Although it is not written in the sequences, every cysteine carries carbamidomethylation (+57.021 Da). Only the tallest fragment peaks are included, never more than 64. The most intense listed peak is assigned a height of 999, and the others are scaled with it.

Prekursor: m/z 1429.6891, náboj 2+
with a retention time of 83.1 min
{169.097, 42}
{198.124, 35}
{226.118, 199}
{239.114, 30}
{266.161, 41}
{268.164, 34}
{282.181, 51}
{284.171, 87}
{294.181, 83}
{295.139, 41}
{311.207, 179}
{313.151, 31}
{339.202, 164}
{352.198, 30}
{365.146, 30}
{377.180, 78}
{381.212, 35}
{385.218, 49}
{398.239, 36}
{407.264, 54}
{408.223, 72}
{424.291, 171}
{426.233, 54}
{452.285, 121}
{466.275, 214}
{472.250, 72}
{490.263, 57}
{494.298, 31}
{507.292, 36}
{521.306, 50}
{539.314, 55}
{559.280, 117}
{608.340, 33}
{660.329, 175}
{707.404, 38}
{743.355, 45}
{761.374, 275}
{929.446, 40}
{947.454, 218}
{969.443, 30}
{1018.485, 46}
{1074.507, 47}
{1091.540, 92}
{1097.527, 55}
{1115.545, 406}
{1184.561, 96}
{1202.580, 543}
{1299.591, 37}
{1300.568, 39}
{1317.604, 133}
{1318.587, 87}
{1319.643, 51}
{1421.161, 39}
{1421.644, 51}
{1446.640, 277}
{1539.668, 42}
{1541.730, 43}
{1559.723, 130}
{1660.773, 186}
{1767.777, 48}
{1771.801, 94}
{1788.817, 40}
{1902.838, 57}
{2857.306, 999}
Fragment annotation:
internal PA 169.097
a3 198.124
b3 226.118
internal TH 239.114
y2-18 266.161
internal PAL 282.181
y2 284.171
a4 311.207
b4 339.202
y3 385.218
a5 424.291
b5 452.285
y4 472.250
b6-18 521.306
b6 539.314
y5 559.280
b7-18 608.340
y6 660.329
b8-18 707.404
y7 761.374
y8-18 929.446
y8 947.454
y9 1018.485
y10-18 1097.527
y10 1115.545
y11-18 1184.561
y11 1202.580
y12-18 1299.591
y12-17 1300.568
y12 1317.604
precursor-17^2 1421.161
y13 1446.640
y14-18 1541.730
y14 1559.723
y15 1660.773
y16-17 1771.801
y16 1788.817
Best candidate: GPALLSSVTEDQTIEDSPAWTTSSTHK
Certainty: 99%
Modified residues: none
Formula: C122H192N32O47
Monoisotopic mass: 2857.3618 Da
Explained intensity: 64%
Cleavages seen: 19 of 26
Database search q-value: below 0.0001
Precursor neutral mass: 2857.364 Da

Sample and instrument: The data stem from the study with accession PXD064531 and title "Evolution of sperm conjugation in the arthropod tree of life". Recorded for this sample: organism: Cuerna striata; material: spermatostyles (pooled from several males); extract: SDS-PAGE gel slice, in-gel tryptic digest; fraction: gel slice 2. Digestion was done with trypsin. Instrument: Orbitrap Fusion Lumos.